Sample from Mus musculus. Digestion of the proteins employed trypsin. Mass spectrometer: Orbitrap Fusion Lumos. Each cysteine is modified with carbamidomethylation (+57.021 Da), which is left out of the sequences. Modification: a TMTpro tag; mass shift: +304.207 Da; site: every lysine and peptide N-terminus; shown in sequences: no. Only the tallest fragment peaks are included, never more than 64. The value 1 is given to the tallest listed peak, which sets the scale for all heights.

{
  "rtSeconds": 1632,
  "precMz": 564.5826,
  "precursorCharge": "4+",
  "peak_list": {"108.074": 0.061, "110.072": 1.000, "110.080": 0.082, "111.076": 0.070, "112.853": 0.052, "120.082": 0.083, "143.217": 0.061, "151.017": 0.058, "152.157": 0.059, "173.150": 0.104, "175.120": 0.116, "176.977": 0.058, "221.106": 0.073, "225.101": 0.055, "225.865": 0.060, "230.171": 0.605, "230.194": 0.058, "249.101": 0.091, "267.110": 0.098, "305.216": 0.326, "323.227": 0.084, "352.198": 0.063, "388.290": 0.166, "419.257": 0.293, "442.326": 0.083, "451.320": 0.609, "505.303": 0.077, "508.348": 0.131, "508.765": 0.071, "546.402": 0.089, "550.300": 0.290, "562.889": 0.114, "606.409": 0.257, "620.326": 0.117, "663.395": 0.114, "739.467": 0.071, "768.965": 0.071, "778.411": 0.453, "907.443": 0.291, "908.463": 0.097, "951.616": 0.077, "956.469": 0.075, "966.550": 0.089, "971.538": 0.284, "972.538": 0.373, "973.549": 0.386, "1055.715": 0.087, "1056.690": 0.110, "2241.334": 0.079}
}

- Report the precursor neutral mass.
  Using (m/z − 1.00728) × 4, the mass is 2254.301 Da.

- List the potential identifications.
  NMIDEHSQLKK
Probability: 0.99
Other possibilities: none

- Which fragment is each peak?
  110.072 = H immonium; 111.076 = H immonium iso1; 225.101 = int(HS); 249.101 = int(EH-H2O); 267.110 = int(EH); 305.216 = tag ion; 419.257 = b1; 451.320 = y1; 550.300 = b2; 562.889 = y4++; 606.409 = y5++; 663.395 = b3; 739.467 = y7++; 778.411 = b4; 907.443 = b5

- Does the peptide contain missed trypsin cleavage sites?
  1 found, after K10.

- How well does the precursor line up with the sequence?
  The theoretical m/z is 564.5804, which gives an error of +3.9 ppm.

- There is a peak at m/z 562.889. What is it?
  Peak m/z 562.889 -> y4++: the last 4 residues (QLKK), charge 2+.

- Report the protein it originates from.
  Triple functional domain protein (Trio, Q0KL02), residues 255 to 265.